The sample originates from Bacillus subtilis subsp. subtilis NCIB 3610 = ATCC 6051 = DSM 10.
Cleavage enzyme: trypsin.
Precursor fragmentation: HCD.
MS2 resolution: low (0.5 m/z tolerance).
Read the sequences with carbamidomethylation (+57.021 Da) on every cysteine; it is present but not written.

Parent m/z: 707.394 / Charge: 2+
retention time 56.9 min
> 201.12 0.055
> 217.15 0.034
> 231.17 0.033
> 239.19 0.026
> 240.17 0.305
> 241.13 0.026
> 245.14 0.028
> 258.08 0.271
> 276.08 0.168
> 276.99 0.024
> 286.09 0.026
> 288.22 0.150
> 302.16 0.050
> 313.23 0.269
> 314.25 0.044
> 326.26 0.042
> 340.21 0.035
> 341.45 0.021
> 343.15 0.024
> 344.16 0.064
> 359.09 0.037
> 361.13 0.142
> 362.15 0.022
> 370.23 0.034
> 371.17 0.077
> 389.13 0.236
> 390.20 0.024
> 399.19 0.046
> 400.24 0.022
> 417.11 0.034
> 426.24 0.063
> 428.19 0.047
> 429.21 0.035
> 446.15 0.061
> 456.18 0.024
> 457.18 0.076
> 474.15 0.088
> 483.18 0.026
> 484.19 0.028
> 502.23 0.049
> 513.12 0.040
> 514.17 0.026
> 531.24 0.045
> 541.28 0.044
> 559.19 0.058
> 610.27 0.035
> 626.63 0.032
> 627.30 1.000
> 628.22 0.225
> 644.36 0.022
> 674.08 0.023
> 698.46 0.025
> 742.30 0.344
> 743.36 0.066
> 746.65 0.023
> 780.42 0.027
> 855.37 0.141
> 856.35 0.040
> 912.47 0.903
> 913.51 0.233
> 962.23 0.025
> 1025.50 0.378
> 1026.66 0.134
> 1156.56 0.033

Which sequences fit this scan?
LSGMLGIDPLELR
Assignment confidence: 99%

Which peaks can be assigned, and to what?
288.22: y2
417.11: y3
627.30: y5
742.30: y6
855.37: y7
428.19: y7 2+
912.47: y8
1025.50: y9
1156.56: y10
201.12: b2
258.08: b3
389.13: b4
502.23: b5
559.19: b6
399.19: y3-H2O
610.27: y5-NH3
240.17: b3-H2O
371.17: b4-H2O
484.19: b5-H2O
541.28: b6-H2O
361.13: a4
474.15: a5
531.24: a6
644.36: a7
698.46: parent-H2O 2+
390.20: b4 13C
628.22: y5 13C
743.36: y6 13C
913.51: y8 13C
1026.66: y9 13C